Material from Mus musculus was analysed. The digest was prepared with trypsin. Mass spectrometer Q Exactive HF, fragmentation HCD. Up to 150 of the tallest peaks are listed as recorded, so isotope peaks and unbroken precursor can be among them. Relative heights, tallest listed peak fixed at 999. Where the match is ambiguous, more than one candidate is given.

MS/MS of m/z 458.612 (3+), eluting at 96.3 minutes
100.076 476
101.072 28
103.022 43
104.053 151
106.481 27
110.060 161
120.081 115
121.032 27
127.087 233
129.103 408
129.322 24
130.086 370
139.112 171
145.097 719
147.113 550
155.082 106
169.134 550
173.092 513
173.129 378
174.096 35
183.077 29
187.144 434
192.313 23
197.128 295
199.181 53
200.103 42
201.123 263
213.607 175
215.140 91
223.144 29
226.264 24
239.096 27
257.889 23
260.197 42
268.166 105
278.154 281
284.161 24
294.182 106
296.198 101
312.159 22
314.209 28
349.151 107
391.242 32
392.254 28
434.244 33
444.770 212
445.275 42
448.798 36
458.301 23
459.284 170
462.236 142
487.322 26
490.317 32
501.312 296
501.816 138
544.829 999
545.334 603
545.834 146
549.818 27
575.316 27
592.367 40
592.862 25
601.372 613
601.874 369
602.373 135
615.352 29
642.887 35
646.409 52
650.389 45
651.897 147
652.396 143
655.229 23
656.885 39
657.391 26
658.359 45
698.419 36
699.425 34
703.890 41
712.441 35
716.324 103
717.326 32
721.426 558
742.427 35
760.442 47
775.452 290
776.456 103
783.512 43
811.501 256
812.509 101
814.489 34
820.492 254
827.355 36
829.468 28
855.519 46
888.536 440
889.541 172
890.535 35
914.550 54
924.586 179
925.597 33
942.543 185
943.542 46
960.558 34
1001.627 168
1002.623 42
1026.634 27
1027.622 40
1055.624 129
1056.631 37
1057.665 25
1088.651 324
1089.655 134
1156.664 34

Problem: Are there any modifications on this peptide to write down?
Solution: None.

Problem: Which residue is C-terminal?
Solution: Lysine, K.

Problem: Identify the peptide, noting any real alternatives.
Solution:
- ATLSLLERVLMK (prob. 0.99)

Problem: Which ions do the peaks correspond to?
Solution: 544.829 y9^2, 145.097 a2, 601.372 y10^2, 545.334 y9^2+i, 147.113 y1, 173.092 b2, 888.536 y7, 187.144 internal TL-CO, 129.103 y1-H2O, 173.129 internal LS-CO, 130.086 y1-NH3, 601.874 y10^2+i, 1088.651 y9, 501.312 y8^2, 197.128 internal TL-H2O, 775.452 y6, 278.154 y2, 201.123 internal LS, 444.770 y7^2, 889.541 y7+i, 1001.627 y8, 104.053 immonium M, 651.897 y11^2, 545.834 y9^2+2i, 652.396 y11^2+i, 501.816 y8^2+i, 602.373 y10^2+2i, 1089.655 y9+i, 155.082 b2-H2O, 268.166 b3-H2O, 776.456 y6+i, 296.198 internal LSL-H2O, 215.140 internal TL, 646.409 y5, 445.275 y7^2+i, 1002.623 y8+i, 592.367 y10-H2O^2, 174.096 b2+i, 642.887 y11-H2O^2, 391.242 y3, 314.209 internal LSL